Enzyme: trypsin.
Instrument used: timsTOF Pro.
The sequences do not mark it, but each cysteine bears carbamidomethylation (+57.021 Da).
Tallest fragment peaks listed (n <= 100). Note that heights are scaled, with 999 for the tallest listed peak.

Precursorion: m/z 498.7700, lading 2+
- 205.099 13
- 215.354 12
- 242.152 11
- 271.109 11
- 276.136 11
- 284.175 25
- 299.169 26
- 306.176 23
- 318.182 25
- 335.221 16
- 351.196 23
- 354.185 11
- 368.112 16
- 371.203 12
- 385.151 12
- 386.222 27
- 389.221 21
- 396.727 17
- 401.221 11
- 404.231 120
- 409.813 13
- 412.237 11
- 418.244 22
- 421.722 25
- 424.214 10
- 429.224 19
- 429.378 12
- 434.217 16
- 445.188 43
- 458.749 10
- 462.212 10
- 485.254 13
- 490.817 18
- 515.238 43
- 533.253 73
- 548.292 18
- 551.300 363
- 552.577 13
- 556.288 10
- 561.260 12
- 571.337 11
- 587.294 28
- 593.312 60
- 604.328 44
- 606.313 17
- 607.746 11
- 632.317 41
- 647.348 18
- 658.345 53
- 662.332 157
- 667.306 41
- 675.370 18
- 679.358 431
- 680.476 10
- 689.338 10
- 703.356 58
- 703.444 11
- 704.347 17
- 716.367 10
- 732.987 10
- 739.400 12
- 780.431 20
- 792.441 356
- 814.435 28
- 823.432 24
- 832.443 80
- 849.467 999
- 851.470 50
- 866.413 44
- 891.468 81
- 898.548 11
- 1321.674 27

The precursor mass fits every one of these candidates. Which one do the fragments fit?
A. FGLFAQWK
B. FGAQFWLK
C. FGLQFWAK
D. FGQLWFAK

Candidate C. Matched b and y ions stand at 6 for A, 5 for B, 9 for C and 6 for D.

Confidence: 0.99
Fragment assignments: b2 205.099, int(LQ) 242.152, int(QF) 276.136, b3 318.182, y3-18 386.222, int(LQF) 389.221, y6^2+ 396.727, y3 404.231, int(QFW) 462.212, int(QFWA) 533.253, y4 551.300, b5 593.312, y5-17 662.332, y5 679.358, y6 792.441, y7-17 832.443, y7 849.467